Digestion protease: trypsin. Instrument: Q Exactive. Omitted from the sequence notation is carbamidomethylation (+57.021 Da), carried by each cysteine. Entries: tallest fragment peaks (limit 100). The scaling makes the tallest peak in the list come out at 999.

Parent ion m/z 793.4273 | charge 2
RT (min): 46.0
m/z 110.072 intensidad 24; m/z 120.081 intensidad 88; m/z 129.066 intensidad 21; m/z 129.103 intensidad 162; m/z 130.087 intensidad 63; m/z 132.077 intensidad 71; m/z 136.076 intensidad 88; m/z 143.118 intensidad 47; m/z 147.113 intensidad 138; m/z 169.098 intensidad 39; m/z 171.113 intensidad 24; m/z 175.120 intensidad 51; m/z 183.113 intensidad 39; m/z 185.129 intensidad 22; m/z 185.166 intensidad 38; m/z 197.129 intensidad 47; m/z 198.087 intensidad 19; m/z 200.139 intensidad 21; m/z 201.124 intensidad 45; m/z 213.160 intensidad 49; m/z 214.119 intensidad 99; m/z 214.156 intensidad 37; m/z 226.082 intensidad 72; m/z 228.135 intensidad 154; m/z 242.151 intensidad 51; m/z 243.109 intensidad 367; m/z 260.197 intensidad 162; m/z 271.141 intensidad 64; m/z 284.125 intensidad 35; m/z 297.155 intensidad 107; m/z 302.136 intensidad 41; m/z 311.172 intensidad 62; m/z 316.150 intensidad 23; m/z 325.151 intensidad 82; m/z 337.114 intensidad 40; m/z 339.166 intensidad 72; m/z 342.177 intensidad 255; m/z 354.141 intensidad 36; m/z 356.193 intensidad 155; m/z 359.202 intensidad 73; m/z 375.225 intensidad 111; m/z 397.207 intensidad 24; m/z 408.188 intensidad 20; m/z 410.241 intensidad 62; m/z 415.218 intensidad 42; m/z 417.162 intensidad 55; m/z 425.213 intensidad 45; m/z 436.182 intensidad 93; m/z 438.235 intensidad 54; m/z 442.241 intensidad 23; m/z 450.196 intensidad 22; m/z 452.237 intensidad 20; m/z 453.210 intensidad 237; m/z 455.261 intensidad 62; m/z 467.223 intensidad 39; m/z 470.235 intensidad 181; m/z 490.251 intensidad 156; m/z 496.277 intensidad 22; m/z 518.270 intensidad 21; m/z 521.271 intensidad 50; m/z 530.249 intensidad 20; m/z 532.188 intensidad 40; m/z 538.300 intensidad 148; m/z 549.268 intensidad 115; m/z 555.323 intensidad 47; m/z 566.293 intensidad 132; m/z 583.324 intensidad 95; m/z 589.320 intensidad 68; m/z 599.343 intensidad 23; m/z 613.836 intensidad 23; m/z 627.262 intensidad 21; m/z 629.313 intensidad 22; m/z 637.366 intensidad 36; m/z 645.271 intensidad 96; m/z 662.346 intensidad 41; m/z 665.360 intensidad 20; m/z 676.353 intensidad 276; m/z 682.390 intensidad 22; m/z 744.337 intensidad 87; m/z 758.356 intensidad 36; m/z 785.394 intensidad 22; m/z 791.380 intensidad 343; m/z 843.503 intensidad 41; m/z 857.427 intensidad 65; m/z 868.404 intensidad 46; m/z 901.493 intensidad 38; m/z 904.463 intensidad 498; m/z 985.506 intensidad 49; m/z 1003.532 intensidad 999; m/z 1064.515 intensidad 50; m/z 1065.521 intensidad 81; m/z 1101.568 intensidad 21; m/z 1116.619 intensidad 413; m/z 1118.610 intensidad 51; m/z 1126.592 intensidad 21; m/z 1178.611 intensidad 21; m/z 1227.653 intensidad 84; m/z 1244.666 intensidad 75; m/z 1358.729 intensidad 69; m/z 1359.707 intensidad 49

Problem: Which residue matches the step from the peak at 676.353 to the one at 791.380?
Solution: The observed gap, 115.027, agrees with the residue mass of aspartate (D), 115.027.

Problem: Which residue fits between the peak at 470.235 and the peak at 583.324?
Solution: For a gap of 113.089, the match is leucine or isoleucine (L/I), with residue mass 113.084.

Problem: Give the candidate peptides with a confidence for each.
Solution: AGVNQIVIDSVDDLK 99%

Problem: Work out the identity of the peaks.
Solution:
ion	m/z
b_2	129.07
y_1-H2O	129.10
y_1-NH3	130.09
y_1	147.11
IV-CO internal	185.17
a_3	200.14
IV internal	213.16
VN internal	214.12
QI-CO internal	214.16
b_3	228.14
QI internal	242.15
NQ internal	243.11
y_2	260.20
GVN internal	271.14
DSV-H2O internal	284.13
DSV internal	302.14
IDS internal	316.15
b_4-NH3	325.15
b_4	342.18
NQI internal	356.19
y_3	375.23
VIDS internal	415.22
DSVD internal	417.16
a_5	442.24
b_5-NH3	453.21
VNQI internal	455.26
b_5	470.24
y_4	490.25
a_6	555.32
b_6-NH3	566.29
b_6	583.32
y_5	589.32
y_11-H2O++	613.84
b_7-NH3	665.36
y_6	676.35
b_7	682.39
y_7	791.38
y_8	904.46
y_9	1003.53
y_10	1116.62
y_11-NH3	1227.65
y_11	1244.67
y_12	1358.73

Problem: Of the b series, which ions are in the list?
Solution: b2, b3, b4, b5, b6 and b7.